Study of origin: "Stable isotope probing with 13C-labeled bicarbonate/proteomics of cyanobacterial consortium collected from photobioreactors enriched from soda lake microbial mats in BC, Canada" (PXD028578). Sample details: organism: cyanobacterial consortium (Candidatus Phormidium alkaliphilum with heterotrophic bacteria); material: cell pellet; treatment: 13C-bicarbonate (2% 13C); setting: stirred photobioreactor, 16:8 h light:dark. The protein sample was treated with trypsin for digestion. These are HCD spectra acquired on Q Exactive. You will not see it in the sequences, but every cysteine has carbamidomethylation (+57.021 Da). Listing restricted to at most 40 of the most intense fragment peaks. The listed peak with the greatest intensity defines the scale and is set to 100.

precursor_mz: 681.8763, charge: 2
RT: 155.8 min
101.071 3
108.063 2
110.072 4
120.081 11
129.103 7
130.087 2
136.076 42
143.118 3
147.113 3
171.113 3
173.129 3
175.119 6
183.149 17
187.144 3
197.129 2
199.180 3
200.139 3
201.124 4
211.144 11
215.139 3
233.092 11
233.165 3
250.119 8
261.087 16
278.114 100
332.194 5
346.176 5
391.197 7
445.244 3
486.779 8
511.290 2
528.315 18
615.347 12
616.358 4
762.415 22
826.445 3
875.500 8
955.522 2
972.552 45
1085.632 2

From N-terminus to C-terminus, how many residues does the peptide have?
The peptide has 12 residues.

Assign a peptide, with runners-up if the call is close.
YNLPIFSPVNAK
P(correct): 0.99
Other possibilities: nothing close

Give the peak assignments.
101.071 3 unassigned
108.063 2 unassigned
110.072 4 unassigned
120.081 11 immonium F
129.103 7 y1-H2O
130.087 2 y1-NH3
136.076 42 immonium Y
143.118 3 unassigned
147.113 3 y1
171.113 3 unassigned
173.129 3 unassigned
175.119 6 unassigned
183.149 17 LP-CO internal
187.144 3 unassigned
197.129 2 PV internal
199.180 3 unassigned
200.139 3 y2-H2O
201.124 4 y2-NH3
211.144 11 LP internal
215.139 3 unassigned
233.092 11 unassigned
233.165 3 unassigned
250.119 8 a2
261.087 16 b2-NH3
278.114 100 b2
332.194 5 y3
346.176 5 unassigned
391.197 7 b3
445.244 3 PIFS internal
486.779 8 y9 2+
511.290 2 y5-NH3
528.315 18 y5
615.347 12 y6
616.358 4 unassigned
762.415 22 y7
826.445 3 unassigned
875.500 8 y8
955.522 2 y9-NH3
972.552 45 y9
1085.632 2 y10